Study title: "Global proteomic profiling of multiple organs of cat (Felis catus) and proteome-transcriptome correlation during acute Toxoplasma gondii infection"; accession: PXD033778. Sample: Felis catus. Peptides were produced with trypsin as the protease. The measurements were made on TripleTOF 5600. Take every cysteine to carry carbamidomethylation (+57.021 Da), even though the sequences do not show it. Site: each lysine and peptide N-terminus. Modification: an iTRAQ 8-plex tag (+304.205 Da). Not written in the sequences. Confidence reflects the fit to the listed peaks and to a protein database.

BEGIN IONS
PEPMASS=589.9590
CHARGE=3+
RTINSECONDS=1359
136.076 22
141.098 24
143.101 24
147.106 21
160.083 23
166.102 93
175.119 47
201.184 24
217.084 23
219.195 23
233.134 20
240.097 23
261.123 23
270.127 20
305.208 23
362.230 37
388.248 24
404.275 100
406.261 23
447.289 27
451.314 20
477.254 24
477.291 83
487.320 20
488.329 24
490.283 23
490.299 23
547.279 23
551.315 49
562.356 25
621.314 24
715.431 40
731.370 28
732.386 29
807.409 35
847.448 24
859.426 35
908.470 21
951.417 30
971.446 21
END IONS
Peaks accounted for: 136.076: Imm-Y | 175.119: y1 | 362.230: b1 | 490.299: b2 | 547.279: y5 | 807.409: y7
Assignment: GQMPENPYSEVGR - 0.90
PTMs: only the fixed ones | Elemental formula: C68[13C]7H118N21[15N]O25S | Explained intensity: 15% | Backbone bonds with an ion: 5 of 12 | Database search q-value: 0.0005 | Protein match: SH3 and multiple ankyrin repeat domains 2 (SHANK2, A0ABI7W471) | Precursor neutral mass: 1766.855 Da